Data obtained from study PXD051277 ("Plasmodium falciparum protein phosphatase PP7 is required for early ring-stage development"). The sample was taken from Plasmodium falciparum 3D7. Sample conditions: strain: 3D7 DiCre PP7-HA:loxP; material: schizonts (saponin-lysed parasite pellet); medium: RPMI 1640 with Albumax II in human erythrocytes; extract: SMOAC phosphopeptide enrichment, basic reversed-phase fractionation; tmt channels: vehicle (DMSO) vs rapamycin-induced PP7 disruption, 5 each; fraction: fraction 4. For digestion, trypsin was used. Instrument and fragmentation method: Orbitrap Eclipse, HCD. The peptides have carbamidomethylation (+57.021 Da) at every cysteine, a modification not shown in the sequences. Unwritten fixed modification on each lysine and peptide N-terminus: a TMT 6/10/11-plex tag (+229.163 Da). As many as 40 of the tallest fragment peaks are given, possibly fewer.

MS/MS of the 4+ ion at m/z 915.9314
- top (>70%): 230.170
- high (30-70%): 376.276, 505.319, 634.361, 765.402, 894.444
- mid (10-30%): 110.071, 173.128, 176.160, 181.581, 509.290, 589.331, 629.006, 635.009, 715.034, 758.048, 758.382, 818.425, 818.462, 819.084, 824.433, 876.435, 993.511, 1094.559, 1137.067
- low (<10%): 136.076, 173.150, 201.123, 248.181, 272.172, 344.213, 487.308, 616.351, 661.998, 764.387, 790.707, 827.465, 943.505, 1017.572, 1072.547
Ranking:
#1 NKNSDKS(+79.97)ET(+79.97)NDEEEVTVEMEEK (80%)
Measured neutral mass: 3659.696 Da
Annotation: int VT-CO (173.13); int VT (201.12); cleaved tag (230.17); b1 (344.21); y1 (376.28); y2-H2O (487.31); y2 (505.32); b5++ (509.29); y3-H2O (616.35); y3 (634.36); y4 (765.40); y5-H2O (876.44); y5 (894.44); y6 (993.51); b5 (1017.57); y7 (1094.56)